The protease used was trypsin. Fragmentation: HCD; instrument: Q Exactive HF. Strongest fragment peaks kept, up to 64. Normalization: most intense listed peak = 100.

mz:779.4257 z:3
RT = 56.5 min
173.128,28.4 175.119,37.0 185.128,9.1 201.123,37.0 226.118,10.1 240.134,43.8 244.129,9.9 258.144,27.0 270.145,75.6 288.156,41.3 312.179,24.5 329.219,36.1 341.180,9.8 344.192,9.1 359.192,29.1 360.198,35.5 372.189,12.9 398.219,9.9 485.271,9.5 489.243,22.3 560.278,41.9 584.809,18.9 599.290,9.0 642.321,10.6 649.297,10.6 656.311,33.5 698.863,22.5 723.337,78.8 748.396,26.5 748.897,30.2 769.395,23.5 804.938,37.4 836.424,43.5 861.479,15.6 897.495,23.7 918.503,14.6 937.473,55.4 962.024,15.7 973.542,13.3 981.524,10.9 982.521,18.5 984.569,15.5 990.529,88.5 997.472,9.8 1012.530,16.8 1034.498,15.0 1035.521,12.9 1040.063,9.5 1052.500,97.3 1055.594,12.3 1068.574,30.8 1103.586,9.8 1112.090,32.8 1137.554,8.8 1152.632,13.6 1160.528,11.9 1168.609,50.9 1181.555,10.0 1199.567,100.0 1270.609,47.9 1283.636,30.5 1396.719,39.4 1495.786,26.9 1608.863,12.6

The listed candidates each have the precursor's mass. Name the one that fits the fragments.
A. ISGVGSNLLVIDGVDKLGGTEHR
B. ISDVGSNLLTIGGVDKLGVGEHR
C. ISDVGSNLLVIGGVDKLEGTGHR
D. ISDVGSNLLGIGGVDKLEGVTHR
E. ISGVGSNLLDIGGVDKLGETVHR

Which one? A, ISGVGSNLLVIDGVDKLGGTEHR.

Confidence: 0.99
Assigned peaks:
173.128,a2
175.119,y1
201.123,b2
240.134,b3-H2O
244.129,DK internal
258.144,b3
312.179,y2
372.189,GSNL internal
584.809,y11++
599.290,y5
642.321,y12++
656.311,y6
698.863,y13++
748.396,y14++
748.897,y14++ M+1
769.395,y7
804.938,y15++
861.479,y16++
897.495,y8
918.503,y17++
962.024,y18++
981.524,y19-H2O++
990.529,y19++
1040.063,y20++
1068.574,y21++
1103.586,y22-NH3++
1112.090,y22++
1168.609,y11
1283.636,y12
1396.719,y13
1495.786,y14
1608.863,y15
Apparently also in the isolation window: SSLAFDTIYAEGQR [z=2] - b3 288.156, b4 359.192, y3 360.198, y4 489.243, y5 560.278, y7 836.424, y8 937.473, y9 1052.500, y10 1199.567, y11 1270.609